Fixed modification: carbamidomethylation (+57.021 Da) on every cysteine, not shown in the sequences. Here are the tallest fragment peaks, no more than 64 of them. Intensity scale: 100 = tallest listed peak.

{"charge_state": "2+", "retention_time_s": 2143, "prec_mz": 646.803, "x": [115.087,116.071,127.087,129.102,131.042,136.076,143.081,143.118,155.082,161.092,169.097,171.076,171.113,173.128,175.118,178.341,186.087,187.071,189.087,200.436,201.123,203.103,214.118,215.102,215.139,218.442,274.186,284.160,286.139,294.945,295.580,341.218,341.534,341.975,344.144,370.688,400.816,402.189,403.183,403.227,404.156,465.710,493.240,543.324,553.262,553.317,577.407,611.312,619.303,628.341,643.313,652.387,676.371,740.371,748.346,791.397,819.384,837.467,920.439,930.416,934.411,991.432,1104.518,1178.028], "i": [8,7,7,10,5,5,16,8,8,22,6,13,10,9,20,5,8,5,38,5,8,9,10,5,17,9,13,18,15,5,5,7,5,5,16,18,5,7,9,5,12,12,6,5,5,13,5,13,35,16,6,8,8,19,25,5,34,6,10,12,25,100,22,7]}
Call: TSLGDAESEEVR
Confidence: secure
Calculated monoisotopic mass: 1291.5892 Da
Intensity explained: 52%
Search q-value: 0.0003
From protein: Karyopherin (Importin) beta 3 (A0A0F7SUH8)
Location: 176-187
Protein's organism: Phaffia rhodozyma
Measured neutral mass: 1291.591 Da
Marked peaks: 175.118 (y1) | 274.186 (y2) | 403.227 (y3) | 619.303 (y5) | 748.346 (y6) | 819.384 (y7) | 934.411 (y8) | 991.432 (y9) | 1104.518 (y10) | 189.087 (b2) | 171.076 (b2-18) | 284.160 (b3-18) | 161.092 (a2) | 143.118 (int(LG-28)) | 171.113 (int(LG)) | 173.128 (int(SL-28)) | 187.071 (int(DA)) | 201.123 (int(SL)) | 286.139 (int(LGD))

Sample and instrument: The sample derives from Phaffia rhodozyma. Experimental condition: strain: CBS 6938; material: cells; time: 12 h culture; extract: K-ε-GG ubiquitin remnant peptide enrichment. Protein cleavage by trypsin. Mass spectrometer Q Exactive HF-X, fragmentation HCD.